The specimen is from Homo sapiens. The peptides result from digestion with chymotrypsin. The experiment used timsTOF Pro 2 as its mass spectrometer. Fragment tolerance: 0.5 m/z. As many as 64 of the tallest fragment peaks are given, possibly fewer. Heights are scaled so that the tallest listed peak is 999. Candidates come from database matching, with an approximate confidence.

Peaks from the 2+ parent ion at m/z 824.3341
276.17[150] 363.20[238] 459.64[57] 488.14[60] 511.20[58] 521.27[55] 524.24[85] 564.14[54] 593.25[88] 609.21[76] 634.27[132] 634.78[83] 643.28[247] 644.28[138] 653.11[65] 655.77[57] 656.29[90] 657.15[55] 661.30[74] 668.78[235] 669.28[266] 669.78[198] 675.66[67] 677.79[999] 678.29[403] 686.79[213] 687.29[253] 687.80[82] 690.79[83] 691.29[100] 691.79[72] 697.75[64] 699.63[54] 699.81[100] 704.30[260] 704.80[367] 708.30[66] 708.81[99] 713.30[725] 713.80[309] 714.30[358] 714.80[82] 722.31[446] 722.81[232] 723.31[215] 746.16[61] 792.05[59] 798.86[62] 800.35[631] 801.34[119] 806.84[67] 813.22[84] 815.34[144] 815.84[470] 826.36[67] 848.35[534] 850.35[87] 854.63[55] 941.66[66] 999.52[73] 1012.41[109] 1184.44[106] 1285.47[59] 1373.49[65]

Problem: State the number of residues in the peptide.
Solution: A total of 15 residues.

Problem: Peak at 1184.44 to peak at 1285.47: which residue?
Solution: Here the gap is 101.03, a match for threonine (T) with its residue mass of 101.05.

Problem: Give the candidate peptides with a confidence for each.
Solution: NNTGHFEPDDGTSAW
P(correct): 99%

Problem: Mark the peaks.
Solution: 276.17: y2; 363.20: y3; 521.27: y5; 524.24: b5; 643.28: a6 or b12²⁺; 653.11: b6-H2O; 686.79: b13²⁺; 722.31: b14²⁺; 800.35: b7; 801.34: b7 M+1; 815.34: prec-H2O²⁺; 848.35: y8; 1012.41: b9; 1184.44: b11; 1285.47: b12